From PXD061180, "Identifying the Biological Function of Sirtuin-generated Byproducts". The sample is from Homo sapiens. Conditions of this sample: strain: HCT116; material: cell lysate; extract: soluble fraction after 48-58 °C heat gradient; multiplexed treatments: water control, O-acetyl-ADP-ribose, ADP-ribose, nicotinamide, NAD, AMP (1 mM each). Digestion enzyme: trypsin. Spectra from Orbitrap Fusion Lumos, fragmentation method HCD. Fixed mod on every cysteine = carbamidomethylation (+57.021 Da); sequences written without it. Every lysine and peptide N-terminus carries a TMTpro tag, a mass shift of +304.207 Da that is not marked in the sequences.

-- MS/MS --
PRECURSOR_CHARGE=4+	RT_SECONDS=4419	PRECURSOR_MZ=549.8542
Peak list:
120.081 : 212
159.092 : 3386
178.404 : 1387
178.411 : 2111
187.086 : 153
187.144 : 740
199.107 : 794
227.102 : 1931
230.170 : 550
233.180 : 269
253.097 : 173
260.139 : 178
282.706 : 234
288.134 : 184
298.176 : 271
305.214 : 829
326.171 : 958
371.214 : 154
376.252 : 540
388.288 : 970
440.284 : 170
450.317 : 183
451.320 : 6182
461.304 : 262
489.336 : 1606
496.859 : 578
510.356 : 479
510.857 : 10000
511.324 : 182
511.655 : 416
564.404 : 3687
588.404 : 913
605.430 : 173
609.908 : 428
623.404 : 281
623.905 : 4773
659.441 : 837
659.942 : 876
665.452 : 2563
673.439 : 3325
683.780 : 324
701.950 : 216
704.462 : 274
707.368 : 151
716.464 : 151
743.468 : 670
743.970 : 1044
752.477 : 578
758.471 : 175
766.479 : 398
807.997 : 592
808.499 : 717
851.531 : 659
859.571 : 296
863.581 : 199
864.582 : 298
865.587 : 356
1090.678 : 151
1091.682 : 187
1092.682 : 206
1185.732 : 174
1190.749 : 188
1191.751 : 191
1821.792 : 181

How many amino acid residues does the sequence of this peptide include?
A total of 11 residues.

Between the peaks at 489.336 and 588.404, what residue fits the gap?
For a gap of 99.068, the match is valine (V), with residue mass 99.068.

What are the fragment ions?
451.320: y1 +K; 564.404: y2 +L; 282.706: y2^2+; 665.452: y3 +T; 851.531: y4 +W; 376.252: b1 +A; 489.336: b2 +L; 588.404: b3 +V; 510.857: b4^2+ +K; 623.905: b6^2+ +PE; 673.439: b7^2+ +V; 766.479: b8^2+ +W; 807.997: b9-18^2+; 199.107: PE-28 internal; 227.102: PE internal; 260.139: WT-28 internal; 288.134: WT internal; 326.171: PEV internal; 758.471: VKPE internal; 159.092: imm. W; 305.214: tag ion; 808.499: b9-18^2+ 13C

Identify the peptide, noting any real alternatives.
ALVKPEVWTLK
Assignment confidence: 99%

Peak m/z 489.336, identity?
That peak, m/z 489.336, is b2: the first 2 residues (AL), charge 1+.